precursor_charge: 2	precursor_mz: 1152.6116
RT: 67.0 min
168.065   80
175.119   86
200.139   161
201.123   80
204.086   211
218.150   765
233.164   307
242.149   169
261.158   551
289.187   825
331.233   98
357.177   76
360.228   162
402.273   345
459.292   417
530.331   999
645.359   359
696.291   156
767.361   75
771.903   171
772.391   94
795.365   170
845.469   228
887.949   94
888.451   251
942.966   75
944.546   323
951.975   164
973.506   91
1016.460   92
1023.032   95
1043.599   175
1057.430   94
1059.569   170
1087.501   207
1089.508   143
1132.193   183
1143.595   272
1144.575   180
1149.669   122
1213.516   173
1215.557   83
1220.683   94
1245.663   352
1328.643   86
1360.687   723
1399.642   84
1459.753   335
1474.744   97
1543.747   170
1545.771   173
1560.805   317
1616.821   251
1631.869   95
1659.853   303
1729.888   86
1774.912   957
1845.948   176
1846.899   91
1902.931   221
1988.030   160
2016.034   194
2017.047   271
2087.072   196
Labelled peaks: y6 (530.331), b17 (1774.912), y3 (289.187), y2 (218.150), b13 (1360.687), b2 (261.158), y5 (459.292), y7 (645.359), b12 (1245.663), y4 (402.273), b14 (1459.753), y10 (944.546), b15 (1560.805), a2 (233.164), b16 (1659.853), p-H2O^2 (1143.595), b20 13C (2017.047), y17 (1616.821), y9 (845.469), b19 (1902.931), b21 (2087.072), b20 (2016.034), b18 (1845.948), b10 (1043.599), y16 (1545.771), b15-H2O^2 (771.903), y11 (1059.569), b15-NH3 (1543.747), internal QL (242.149), b19^2 (951.975), b3 (360.228), y2-H2O (200.139), a20 (1988.030), y15 (1474.744), a16 (1631.869), b15-NH3^2 (772.391), b17^2 (887.949), y18 (1729.888), y2-NH3 (201.123), internal DAGL (357.177), b19-H2O^2 (942.966)
Assignment: FLVSQLAAGRSDDVTVDAGLAAK [confident]
Mods: none | Elemental formula: C100H166N28O34 | Calculated monoisotopic mass: 2303.2121 Da | Error: -1.5 ppm | Explained intensity: 80% | Bonds covered: 17 of 22 | From protein: Annexin (DPMN_098065, A0A9D4R6A9) | Residues: 161-183

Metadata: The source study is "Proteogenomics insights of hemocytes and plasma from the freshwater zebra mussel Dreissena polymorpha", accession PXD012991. The sample is from Dreissena polymorpha. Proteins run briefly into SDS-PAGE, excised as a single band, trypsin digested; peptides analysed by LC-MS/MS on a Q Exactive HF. Digestion protease: trypsin.